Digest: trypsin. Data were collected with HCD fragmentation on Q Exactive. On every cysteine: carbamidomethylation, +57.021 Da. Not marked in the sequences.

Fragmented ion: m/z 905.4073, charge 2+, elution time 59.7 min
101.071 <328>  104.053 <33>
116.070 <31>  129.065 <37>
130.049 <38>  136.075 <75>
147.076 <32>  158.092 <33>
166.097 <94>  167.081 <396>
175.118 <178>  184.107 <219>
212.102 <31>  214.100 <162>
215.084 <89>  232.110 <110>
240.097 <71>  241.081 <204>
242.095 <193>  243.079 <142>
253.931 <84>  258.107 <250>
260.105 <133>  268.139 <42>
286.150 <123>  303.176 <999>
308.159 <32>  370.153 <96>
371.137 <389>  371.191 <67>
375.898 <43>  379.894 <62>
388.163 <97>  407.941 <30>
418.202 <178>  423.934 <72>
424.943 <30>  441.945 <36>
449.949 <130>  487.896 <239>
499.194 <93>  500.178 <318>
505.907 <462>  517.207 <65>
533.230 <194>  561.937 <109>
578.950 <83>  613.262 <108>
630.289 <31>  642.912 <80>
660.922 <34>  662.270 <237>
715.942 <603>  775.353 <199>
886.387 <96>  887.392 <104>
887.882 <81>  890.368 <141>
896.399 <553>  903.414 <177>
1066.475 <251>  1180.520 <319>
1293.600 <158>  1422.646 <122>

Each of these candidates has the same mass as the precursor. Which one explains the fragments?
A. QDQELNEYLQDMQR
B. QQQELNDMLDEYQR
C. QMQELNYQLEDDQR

C = QMQELNYQLEDDQR. How many b and y ions does each candidate match? 2 for A, 2 for B and 15 for C.

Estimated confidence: 0.99
Peaks accounted for:
y1 175.118
y2 303.176
y3 418.202
y4 533.230
y5 662.270
y6 775.353
y7 903.414
y8 1066.475
y9 1180.520
y10 1293.600
y11 1422.646
b2 260.105
b3 388.163
b4 517.207
b5 630.289
y1-17 158.092
y2-17 286.150
y7-17 886.387
b2-18 242.095
b2-17 243.079
b3-18 370.153
b3-17 371.137
b4-18 499.194
b4-17 500.178
b5-17 613.262
b7-17 890.368
a1 101.071
a2 232.110
p-18^2+ 896.399
internal-QE-18 240.097
internal-QE 258.107
internal-QEL 371.191
imm. M 104.053
imm. Y 136.075
y7-17 13C 887.392